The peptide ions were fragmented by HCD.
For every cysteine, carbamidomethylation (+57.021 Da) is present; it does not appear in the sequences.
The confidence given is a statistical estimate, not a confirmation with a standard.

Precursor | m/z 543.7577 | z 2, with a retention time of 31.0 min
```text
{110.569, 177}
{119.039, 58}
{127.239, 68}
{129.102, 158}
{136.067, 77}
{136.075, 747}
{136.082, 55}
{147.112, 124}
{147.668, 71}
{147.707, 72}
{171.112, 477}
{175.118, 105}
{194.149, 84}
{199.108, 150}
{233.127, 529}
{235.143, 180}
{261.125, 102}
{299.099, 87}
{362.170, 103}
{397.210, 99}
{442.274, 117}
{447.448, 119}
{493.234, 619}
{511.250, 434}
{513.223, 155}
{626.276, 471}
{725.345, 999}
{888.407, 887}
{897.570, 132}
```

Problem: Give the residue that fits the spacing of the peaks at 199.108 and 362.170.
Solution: With a residue mass of 163.063, tyrosine (Y) matches the gap of 163.062.

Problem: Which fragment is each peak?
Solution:
- y1 +K, 147.112
- y3 +SY, 397.210
- y4 +N, 511.250
- y5 +D, 626.276
- y6 +V, 725.345
- y7 +Y, 888.407
- y8²⁺ +P, 493.234
- b2 +TP, 199.108
- b3 +Y, 362.170
- y1-H2O, 129.102
- a2, 171.112
- int(PY-CO), 233.127
- int(PY), 261.125
- imm(Y), 136.075

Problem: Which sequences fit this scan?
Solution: TPYVDNSYK
Estimated probability: 0.99
Alternatives: none close

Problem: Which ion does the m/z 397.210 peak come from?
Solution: m/z 397.210 is identified as y3, representing the last 3 residues (SYK), charge 1+.

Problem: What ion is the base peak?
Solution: The identity of the m/z 725.345 peak is y6: the last 6 residues (VDNSYK), charge 1+.